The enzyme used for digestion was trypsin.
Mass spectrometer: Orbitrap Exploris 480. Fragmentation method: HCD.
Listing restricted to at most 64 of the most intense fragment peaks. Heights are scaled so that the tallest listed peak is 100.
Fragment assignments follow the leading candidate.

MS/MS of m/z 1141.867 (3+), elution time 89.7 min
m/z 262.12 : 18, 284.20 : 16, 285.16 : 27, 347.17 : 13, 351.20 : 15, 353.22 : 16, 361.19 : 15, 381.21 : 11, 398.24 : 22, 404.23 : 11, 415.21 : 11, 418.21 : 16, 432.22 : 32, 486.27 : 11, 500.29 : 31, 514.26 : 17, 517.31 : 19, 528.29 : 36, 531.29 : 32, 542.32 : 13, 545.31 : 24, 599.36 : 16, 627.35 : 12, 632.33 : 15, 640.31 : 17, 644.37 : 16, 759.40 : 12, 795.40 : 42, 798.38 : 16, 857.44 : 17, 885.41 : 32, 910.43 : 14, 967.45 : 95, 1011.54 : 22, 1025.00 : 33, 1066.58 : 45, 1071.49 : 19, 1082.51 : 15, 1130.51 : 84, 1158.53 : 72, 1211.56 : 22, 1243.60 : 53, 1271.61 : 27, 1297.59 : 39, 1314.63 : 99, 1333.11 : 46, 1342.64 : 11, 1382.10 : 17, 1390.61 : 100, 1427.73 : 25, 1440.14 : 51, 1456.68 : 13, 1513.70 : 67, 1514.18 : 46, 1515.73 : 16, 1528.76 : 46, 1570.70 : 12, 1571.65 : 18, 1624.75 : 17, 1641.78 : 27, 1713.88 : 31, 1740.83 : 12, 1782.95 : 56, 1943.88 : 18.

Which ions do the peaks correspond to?
347.17 -> y3 +DGR, 418.21 -> y4 +A, 531.29 -> y5 +L, 632.33 -> y6 +T, 795.40 -> y7 +Y, 910.43 -> y8 +D, 967.45 -> y9 +G, 1130.51 -> y10 +Y, 1243.60 -> y11 +L, 1314.63 -> y12 +A, 1528.76 -> y14 +TI, 1713.88 -> y16 +GK, 857.44 -> y16²⁺, 1025.00 -> y19²⁺ +GYD, 1082.51 -> y20²⁺ +D, 1211.56 -> y22²⁺ +EE, 1297.59 -> y24²⁺ +GD, 1333.11 -> y25²⁺ +A, 1390.61 -> y26²⁺ +D, 1440.14 -> y27²⁺ +V, 1570.70 -> y29²⁺ +NF, 284.20 -> b3 +IGL, 398.24 -> b4 +N, 545.31 -> b5 +F, 644.37 -> b6 +V, 759.40 -> b7 +D, 514.26 -> y5-NH3, 1382.10 -> y26-NH3²⁺, 381.21 -> b4-NH3, 627.35 -> b6-NH3, 517.31 -> a5, 262.12 -> NF internal, 285.16 -> GLN internal, 361.19 -> NFV internal, 432.22 -> GLNF internal

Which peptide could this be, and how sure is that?
IGLNFVDAGDEEDGYDGKTIALYGDYTLADGR, high